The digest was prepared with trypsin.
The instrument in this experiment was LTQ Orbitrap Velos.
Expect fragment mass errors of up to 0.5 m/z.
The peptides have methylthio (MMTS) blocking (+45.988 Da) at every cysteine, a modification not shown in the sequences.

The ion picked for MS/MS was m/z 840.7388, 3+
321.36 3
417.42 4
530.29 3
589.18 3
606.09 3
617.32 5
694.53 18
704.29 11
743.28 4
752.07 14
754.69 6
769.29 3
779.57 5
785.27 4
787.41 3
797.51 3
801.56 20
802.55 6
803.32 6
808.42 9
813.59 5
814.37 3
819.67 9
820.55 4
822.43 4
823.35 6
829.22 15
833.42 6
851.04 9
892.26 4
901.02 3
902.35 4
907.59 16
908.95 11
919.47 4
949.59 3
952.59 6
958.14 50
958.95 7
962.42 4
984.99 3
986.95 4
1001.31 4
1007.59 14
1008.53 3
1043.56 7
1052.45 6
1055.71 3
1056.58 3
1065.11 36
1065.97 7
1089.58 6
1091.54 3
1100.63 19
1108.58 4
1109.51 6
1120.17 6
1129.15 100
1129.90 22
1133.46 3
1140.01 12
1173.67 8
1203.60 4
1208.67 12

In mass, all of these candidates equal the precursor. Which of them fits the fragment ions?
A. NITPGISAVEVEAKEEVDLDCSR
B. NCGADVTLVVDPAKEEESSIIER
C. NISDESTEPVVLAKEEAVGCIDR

B, i.e. NCGADVTLVVDPAKEEESSIIER. Matching the b and y ions to the spectrum gives 6 for A, 29 for B and 5 for C.

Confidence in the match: 99%
Explained peaks: y4+ at 530.29, b6-NH3+ at 589.18, b6+ at 606.09, y5+ at 617.32, y12++ at 694.53, y6+ at 704.29, y13++ at 752.07, y14++ at 801.56, y7+ at 833.42, y15++ at 851.04, b9-NH3+ at 902.35, y16++ at 907.59, b17++ at 908.95, b9+ at 919.47, b18++ at 952.59, y17++ at 958.14, y8+ at 962.42, y18++ at 1007.59, b20++ at 1052.45, y19++ at 1065.11, y9+ at 1091.54, y21++ at 1129.15, b11+ at 1133.46, b22++ at 1173.67, y22++ at 1203.60